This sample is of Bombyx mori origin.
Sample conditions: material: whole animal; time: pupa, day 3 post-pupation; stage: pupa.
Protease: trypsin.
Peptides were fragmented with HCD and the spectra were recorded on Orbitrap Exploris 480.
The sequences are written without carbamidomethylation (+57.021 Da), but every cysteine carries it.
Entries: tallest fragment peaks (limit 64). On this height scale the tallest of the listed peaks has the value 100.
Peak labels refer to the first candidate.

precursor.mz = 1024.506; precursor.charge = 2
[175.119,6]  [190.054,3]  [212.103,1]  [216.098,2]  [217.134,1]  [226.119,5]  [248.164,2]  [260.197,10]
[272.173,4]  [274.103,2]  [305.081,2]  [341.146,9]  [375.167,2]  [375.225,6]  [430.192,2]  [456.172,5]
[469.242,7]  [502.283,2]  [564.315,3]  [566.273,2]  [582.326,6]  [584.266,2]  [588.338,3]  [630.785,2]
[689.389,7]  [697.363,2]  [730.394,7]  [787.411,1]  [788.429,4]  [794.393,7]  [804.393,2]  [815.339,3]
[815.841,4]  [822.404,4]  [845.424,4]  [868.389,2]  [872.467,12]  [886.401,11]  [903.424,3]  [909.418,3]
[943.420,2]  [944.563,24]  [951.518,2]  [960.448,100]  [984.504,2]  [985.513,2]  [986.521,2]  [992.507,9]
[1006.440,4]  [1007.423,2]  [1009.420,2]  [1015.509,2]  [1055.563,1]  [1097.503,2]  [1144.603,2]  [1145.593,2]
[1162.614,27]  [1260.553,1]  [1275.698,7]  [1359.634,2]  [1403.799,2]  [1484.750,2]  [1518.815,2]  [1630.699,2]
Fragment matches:
  260.197 y2 +LK
  375.225 y3 +D
  588.338 y5 +NV
  689.389 y6 +T
  951.518 y8 +YV
  1162.614 y10 +PN
  1275.698 y11 +L
  1403.799 y12 +K
  1518.815 y13 +D
  872.467 y15 2+ +PQ
  190.054 b1 +(ac)-M(ox)
  305.081 b2 +D
  886.401 b7
  1097.503 b9 +PN
  1260.553 b10 +Y
  630.785 b10 2+
  1359.634 b11 +V
  1144.603 y10-H2O
  1145.593 y10-NH3
  822.404 b7-CH4SO
  868.389 b7-H2O
  992.507 parent-CH4SO 2+
  1015.509 parent-H2O 2+
  341.146 int. DPQ
  375.167 int. PNY
  430.192 int. TNVD
  456.172 int. DPQD
  469.242 int. PQDK
  582.326 int. PQDKL
Leading candidate: (ac)-M(ox)DPQDKLPNYVTNVDLK (high, 99%)
Calculated monoisotopic mass: 2046.9932 Da
Backbone bonds with an ion: 12 of 16
Order not shown by the fragments: P3-Q4, P8-N9, N13-V14, L16-K17